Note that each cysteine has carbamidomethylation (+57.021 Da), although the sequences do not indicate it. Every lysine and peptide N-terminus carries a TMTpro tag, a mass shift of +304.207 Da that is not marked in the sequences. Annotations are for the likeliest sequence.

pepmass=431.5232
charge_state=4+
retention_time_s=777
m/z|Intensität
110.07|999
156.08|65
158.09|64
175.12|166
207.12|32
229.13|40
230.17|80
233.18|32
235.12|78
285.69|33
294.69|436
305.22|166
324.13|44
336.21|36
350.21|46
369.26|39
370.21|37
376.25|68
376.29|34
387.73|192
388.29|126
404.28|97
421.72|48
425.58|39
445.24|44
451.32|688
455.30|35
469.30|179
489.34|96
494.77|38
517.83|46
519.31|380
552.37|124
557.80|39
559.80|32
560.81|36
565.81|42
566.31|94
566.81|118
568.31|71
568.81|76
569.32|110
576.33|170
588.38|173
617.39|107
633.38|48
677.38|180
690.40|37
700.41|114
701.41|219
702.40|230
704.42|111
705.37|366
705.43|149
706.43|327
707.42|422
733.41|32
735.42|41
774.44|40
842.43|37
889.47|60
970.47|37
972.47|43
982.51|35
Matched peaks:
- 110.07: Imm-H
- 305.22: intact tag
- 336.21: y3-H2O 2+
- 369.26: b1 2+
- 451.32: y1
- 469.30: b3 2+
- 517.83: b4 2+
- 552.37: y2
Rank 1: KAEPHTK
Posterior probability: 0.98
Other contenders: none found
Formula: C59[13C]21H134N14[15N]6O20; Calculated mass: 1722.0610 Da; Matched intensity: 28%; Bonds covered: 5 of 6; Protein: Centrosomal protein of 41 kDa (CEP41, Q9BYV8); Position in protein: 158-164; Neutral mass: 1722.064 Da

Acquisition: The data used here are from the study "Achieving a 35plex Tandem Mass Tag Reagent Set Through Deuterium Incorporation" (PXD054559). Sample species: Homo sapiens. Experimental condition: material: cells. Protease: trypsin. Ion dissociation was performed by HCD.